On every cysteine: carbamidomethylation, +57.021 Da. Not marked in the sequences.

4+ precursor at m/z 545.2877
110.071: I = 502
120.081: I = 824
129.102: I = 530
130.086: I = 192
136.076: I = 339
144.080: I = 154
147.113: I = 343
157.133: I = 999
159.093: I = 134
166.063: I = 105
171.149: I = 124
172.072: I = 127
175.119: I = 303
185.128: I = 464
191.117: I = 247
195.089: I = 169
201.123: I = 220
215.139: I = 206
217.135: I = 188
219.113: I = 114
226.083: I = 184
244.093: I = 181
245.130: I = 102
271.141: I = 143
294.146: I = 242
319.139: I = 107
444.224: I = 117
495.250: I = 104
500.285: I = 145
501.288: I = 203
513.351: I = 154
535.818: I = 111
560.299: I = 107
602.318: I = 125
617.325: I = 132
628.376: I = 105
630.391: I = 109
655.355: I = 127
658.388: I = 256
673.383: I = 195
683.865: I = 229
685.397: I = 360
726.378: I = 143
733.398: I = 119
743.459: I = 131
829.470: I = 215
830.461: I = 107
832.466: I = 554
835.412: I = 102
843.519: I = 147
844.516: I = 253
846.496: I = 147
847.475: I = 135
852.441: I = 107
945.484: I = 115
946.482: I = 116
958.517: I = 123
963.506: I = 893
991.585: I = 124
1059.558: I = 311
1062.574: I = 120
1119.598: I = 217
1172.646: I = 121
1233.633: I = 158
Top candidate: ENIQEVVGHITEGVCRPLK
Confidence: 0.99
Not ruled out: none
Molecular formula: C93H156N28O30S; Theoretical neutral mass: 2177.1263 Da; Error: -2.1 ppm; Cleavages seen: 11 of 18; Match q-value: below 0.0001; Protein match: Conserved oligomeric Golgi complex subunit 6 (Cog6, Q8R3I3); Protein positions: 340-358; Protein's organism: Mus musculus; Residues whose order the peaks leave open: E1-N2, I3-V6, G13-V14, R16-L18
Ions assigned: 147.113 is y1; 513.351 is y4; 673.383 is y5; 829.470 is y7; 958.517 is y8; 1059.558 is y9; 1172.646 is y10; 655.355 is y11²⁺; 683.865 is y12²⁺; 733.398 is y13²⁺; 244.093 is b2; 560.299 is b10²⁺; 129.102 is y1-H2O; 130.086 is y1-NH3; 226.083 is b2-H2O; 110.071 is Imm-H

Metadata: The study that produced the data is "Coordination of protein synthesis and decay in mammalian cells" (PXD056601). Sample origin: Mus musculus. The sample was digested using trypsin. How were the spectra acquired? On Orbitrap Exploris 480, using HCD.